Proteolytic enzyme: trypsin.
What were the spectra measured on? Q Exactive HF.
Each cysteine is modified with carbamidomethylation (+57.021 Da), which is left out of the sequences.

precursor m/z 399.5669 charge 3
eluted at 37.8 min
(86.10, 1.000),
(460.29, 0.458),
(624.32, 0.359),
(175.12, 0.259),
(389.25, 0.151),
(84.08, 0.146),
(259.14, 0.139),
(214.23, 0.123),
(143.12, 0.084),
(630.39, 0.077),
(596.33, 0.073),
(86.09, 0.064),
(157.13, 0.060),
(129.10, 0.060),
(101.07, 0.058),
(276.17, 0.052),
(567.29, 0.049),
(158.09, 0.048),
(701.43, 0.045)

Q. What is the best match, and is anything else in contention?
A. RNAGPAGIALTR
P(correct): 0.99

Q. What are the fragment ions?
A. 86.10 = immonium L/I, 158.09 = y1-NH3, 175.12 = y1, 259.14 = y2-NH3, 276.17 = y2, 389.25 = y3, 460.29 = y4, 567.29 = b6, 596.33 = a7, 624.32 = b7, 630.39 = y6, 701.43 = y7

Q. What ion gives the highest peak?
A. The m/z 86.10 peak is immonium L/I, meaning the immonium ion of leucine or isoleucine.

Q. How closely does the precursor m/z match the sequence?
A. Taking 399.5668 as the calculated m/z, the error equals +0.3 ppm.

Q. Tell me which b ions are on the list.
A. b6 and b7.